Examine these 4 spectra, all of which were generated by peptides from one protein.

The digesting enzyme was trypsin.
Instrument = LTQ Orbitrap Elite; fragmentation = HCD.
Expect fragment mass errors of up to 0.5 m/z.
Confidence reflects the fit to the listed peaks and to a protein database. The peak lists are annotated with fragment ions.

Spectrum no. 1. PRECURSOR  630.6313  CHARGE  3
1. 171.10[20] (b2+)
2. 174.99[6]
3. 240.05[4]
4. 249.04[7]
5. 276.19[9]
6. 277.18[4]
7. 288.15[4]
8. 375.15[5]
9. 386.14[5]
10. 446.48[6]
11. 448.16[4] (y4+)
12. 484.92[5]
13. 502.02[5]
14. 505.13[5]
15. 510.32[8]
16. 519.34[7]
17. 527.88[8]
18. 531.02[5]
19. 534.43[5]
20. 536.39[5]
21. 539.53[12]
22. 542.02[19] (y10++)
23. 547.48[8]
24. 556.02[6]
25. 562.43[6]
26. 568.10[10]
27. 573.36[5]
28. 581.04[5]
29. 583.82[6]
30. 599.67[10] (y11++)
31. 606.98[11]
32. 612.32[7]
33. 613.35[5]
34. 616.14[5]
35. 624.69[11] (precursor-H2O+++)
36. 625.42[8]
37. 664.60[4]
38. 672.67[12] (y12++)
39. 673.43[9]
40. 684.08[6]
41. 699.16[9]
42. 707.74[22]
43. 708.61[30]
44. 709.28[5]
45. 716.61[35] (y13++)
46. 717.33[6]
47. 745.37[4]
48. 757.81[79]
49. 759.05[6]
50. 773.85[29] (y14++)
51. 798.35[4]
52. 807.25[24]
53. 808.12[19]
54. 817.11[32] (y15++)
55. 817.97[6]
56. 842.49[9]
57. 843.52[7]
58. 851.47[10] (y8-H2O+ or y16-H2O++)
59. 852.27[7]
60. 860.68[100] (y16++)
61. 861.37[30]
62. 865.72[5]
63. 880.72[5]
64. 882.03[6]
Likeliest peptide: GLSSNSFDGRGNYSMGIK
How sure: 0.99
Lower-ranked matches: none in contention

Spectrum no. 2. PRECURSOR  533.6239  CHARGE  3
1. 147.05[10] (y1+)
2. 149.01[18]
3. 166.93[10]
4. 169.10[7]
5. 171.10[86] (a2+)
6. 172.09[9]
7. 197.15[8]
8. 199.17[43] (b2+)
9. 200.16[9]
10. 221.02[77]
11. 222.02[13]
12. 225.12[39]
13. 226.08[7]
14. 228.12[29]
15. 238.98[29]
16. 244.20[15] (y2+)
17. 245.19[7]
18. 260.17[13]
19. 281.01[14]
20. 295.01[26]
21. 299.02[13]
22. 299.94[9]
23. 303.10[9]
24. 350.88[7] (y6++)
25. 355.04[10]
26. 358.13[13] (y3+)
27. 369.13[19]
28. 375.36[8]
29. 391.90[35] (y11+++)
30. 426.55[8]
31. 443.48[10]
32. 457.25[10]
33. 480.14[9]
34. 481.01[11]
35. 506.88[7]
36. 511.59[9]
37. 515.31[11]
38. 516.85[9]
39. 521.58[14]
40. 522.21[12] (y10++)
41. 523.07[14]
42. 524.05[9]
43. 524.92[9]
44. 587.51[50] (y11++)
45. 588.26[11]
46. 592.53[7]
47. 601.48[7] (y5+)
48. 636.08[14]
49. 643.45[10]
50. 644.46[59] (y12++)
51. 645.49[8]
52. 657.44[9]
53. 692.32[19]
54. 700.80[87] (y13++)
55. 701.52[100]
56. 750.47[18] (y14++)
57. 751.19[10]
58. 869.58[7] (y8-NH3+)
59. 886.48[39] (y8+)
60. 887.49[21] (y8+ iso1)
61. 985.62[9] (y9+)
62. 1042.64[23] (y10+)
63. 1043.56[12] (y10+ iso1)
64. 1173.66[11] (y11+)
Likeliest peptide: VVLNMGVGEVKDNPK
How sure: 0.99
Lower-ranked matches: none in contention

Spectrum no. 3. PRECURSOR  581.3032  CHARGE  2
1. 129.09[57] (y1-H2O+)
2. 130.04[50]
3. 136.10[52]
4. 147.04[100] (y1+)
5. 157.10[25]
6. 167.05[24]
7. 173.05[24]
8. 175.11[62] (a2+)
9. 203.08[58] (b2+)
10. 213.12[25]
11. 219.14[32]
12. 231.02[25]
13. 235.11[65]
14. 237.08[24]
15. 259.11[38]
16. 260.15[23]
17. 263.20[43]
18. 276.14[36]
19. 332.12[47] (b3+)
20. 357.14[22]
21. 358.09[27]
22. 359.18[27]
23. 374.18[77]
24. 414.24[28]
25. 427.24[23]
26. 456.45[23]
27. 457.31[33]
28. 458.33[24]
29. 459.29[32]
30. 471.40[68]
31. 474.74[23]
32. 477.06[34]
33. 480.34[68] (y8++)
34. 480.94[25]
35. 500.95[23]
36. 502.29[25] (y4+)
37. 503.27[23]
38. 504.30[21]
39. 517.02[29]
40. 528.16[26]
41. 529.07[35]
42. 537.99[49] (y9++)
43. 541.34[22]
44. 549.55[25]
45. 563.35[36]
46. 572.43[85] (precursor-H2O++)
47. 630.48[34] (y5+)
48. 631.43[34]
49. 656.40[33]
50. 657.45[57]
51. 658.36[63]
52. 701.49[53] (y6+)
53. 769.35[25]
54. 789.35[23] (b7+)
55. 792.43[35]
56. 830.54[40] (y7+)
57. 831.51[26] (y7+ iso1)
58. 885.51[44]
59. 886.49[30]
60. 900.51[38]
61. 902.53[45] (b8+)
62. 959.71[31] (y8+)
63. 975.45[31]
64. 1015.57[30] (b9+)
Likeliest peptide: SDEEAKELLK
How sure: 0.99
Lower-ranked matches: none in contention

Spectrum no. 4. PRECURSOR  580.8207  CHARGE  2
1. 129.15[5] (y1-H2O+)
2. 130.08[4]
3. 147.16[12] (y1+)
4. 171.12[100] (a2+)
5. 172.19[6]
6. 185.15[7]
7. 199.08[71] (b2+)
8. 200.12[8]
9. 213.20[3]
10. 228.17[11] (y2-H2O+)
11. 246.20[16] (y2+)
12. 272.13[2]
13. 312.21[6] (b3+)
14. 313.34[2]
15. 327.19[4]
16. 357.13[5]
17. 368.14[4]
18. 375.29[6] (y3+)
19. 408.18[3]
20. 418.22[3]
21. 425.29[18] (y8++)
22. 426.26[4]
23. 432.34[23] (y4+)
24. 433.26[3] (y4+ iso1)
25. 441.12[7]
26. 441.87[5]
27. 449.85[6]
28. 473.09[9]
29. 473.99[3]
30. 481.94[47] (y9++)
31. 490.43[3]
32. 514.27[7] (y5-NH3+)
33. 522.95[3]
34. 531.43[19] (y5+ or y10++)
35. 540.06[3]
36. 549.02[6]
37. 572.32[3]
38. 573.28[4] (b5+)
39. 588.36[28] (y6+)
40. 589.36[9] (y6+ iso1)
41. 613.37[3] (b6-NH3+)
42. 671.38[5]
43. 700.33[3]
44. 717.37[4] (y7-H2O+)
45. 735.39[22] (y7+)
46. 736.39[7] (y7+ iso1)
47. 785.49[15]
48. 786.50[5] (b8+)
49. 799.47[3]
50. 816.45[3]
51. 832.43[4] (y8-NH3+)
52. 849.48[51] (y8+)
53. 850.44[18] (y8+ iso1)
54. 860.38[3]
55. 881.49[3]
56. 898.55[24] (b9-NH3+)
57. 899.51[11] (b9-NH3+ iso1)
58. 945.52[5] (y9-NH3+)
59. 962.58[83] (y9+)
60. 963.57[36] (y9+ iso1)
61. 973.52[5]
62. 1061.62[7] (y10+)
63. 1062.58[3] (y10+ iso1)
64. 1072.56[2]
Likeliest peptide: VVLNM(ox)GVGEVK
How sure: 0.99
Lower-ranked matches: none in contention

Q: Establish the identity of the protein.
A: Large ribosomal subunit protein uL5 (rplE, B8I7Z1, Ruminiclostridium cellulolyticum).

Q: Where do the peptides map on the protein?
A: VVLNMGVGEVK (34-44), VVLNMGVGEVKDNPK (34-48), GLSSNSFDGRGNYSMGIK (116-133), SDEEAKELLK (162-171).

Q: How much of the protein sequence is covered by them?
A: covered=43; length=180 residues; coverage=24%